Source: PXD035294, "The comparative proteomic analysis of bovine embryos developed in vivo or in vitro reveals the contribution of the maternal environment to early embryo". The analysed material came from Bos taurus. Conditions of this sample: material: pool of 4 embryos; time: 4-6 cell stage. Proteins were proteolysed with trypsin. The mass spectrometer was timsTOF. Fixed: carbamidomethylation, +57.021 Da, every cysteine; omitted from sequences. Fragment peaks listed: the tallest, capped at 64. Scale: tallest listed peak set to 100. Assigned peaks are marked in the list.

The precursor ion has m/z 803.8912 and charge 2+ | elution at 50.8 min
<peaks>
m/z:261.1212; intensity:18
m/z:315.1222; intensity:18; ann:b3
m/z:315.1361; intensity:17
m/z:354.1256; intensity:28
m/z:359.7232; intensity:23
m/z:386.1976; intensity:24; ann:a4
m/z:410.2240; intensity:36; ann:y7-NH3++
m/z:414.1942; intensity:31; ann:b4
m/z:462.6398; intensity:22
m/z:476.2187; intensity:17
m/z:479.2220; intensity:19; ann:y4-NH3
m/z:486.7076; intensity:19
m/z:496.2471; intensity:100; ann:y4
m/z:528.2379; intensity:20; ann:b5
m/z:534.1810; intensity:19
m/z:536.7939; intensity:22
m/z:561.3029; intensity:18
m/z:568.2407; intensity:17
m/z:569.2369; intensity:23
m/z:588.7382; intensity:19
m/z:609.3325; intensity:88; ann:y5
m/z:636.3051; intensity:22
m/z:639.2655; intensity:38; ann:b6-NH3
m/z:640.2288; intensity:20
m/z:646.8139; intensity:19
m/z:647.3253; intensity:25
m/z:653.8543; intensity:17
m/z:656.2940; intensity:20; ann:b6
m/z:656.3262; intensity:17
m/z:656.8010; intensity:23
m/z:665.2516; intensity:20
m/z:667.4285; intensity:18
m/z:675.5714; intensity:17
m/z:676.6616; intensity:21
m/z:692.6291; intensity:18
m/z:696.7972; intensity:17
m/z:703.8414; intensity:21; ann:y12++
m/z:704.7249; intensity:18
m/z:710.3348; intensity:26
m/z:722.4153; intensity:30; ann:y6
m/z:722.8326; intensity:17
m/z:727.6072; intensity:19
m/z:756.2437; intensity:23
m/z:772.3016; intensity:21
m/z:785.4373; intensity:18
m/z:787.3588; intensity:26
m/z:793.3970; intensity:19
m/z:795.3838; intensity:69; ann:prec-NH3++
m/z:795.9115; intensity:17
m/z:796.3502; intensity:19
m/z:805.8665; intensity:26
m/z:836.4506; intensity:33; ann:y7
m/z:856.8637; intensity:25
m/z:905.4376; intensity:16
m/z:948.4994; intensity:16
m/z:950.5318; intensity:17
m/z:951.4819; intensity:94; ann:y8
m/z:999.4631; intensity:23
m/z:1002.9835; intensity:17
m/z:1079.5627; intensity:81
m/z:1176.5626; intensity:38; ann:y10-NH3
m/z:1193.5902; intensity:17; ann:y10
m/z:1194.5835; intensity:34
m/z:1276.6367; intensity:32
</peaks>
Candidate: AENVNQDNLLSYAR
Conf.: 99%
Elemental formula: C67H107N21O25 | Theoretical neutral mass: 1605.7747 Da | Precursor mass error: -4.3 ppm | Intensity explained: 40% | Bonds covered: 9 of 13 | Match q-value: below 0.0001 | Species: Bos taurus | Observed mass: 1605.768 Da